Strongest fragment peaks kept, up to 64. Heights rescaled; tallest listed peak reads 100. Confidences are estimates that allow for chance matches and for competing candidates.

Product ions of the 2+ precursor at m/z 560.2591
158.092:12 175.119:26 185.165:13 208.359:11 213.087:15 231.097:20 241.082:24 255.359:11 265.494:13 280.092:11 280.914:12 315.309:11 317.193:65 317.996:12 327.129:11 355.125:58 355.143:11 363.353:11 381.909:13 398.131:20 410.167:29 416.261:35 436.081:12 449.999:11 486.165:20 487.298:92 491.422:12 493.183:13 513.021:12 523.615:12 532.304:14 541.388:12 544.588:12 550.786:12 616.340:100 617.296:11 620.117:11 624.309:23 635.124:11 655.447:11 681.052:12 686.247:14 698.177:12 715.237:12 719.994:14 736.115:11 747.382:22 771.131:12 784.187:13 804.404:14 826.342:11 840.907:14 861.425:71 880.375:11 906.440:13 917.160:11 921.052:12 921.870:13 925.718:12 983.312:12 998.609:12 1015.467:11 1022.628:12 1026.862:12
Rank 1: EEGGMEAVAAR (very high)
Calculated monoisotopic mass: 1118.5026 Da; Precursor error: +0.9 ppm; Share of listed intensity explained: 48%; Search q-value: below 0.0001
Identified fragments:
158.092 12 y1-NH3+
175.119 26 y1+
185.165 13 ?
208.359 11 ?
213.087 15 ?
231.097 20 a2+
241.082 24 b2-H2O+
255.359 11 ?
265.494 13 ?
280.092 11 ?
280.914 12 ?
315.309 11 ?
317.193 65 y3+
317.996 12 ?
327.129 11 ?
355.125 58 b4-H2O+
355.143 11 ?
363.353 11 ?
381.909 13 ?
398.131 20 ?
410.167 29 ?
416.261 35 y4+
436.081 12 ?
449.999 11 ?
486.165 20 b5-H2O+
487.298 92 y5+
491.422 12 ?
493.183 13 ?
513.021 12 ?
523.615 12 ?
532.304 14 ?
541.388 12 ?
544.588 12 ?
550.786 12 ?
616.340 100 y6+
617.296 11 ?
620.117 11 ?
624.309 23 ?
635.124 11 ?
655.447 11 ?
681.052 12 ?
686.247 14 b7-H2O+
698.177 12 ?
715.237 12 ?
719.994 14 ?
736.115 11 ?
747.382 22 y7+
771.131 12 ?
784.187 13 ?
804.404 14 y8+
826.342 11 ?
840.907 14 ?
861.425 71 y9+
880.375 11 ?
906.440 13 ?
917.160 11 ?
921.052 12 ?
921.870 13 ?
925.718 12 ?
983.312 12 ?
998.609 12 ?
1015.467 11 ?
1022.628 12 ?
1026.862 12 ?

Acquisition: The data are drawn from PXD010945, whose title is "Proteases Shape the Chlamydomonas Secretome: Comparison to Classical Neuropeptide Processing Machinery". Taxon: Chlamydomonas reinhardtii. Experimental condition: material: soluble secretome of mating gametes; extract: SDS-PAGE gel slice, tryptic digest. The proteins had been digested by trypsin. Note that the instrument was Orbitrap Fusion.